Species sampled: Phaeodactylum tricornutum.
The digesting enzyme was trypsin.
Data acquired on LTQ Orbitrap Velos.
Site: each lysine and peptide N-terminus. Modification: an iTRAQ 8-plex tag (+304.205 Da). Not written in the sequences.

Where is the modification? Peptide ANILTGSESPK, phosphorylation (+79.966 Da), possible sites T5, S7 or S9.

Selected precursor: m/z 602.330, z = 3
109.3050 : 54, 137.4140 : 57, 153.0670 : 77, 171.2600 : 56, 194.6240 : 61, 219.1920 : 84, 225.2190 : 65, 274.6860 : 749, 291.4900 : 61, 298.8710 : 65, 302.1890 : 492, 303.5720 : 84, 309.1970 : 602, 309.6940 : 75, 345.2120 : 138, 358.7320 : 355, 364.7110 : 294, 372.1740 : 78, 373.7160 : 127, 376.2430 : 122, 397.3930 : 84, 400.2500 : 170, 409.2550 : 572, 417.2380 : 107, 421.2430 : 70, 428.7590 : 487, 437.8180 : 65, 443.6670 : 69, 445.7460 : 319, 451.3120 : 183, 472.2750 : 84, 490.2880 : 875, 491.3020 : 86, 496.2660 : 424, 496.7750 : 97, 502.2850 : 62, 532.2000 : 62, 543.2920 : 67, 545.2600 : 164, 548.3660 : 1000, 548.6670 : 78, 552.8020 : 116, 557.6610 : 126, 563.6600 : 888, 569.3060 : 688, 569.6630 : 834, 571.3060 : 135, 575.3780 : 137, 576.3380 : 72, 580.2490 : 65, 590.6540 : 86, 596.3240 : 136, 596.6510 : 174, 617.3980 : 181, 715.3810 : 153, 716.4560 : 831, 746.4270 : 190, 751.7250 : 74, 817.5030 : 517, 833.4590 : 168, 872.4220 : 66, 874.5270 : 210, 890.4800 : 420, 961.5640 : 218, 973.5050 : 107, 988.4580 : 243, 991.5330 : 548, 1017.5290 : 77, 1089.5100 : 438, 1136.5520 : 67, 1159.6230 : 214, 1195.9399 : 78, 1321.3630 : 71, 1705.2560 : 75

The modification must be on S9, not on S7, to fit y3 at 715.3810 and b7 at 961.5640. b5 at 817.5030, b7 at 961.5640 and y6 at 988.4580 can be matched with the modification on S9, but not with it on T5. With the modification at S9, the peptide reads ANILTGSES(+79.97)PK.

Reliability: probable, 90%
Labelled peaks:
274.6860,y2(2+)
309.1970,y3-H3PO4(2+)
373.7160,y4-H3PO4(2+)
376.2430,b1
417.2380,y5-H3PO4(2+)
445.7460,y6-H3PO4(2+)
451.3120,y1
472.2750,b2-H2O
490.2880,b2
496.2660,y7-H3PO4(2+)
545.2600,y7(2+)
548.3660,y2
552.8020,y8-H3PO4(2+)
569.6630,precursor-H3PO4(3+)
575.3780,a3
596.3240,precursor-H2O(3+)
596.6510,precursor-NH3(3+)
617.3980,y3-H3PO4
715.3810,y3
716.4560,b4
746.4270,y4-H3PO4
817.5030,b5
833.4590,y5-H3PO4
874.5270,b6
890.4800,y6-H3PO4
961.5640,b7
988.4580,y6
991.5330,y7-H3PO4
1089.5100,y7
1159.6230,b9-H3PO4